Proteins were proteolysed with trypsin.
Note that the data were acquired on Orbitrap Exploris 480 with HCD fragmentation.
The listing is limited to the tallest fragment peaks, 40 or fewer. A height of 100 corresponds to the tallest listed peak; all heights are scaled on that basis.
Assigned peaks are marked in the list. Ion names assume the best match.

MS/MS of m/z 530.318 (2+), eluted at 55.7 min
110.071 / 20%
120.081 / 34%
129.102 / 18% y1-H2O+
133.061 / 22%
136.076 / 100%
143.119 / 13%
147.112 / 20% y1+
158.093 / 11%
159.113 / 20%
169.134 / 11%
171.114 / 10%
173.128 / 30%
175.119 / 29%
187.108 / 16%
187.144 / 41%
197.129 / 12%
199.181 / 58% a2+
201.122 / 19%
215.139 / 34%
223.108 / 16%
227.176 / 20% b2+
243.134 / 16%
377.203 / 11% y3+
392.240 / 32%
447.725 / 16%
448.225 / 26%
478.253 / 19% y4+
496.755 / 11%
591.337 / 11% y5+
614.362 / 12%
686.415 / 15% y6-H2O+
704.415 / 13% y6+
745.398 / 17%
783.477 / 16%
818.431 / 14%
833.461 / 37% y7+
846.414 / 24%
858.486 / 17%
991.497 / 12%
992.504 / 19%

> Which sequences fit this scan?
LLEIITTEK - almost certain, 99%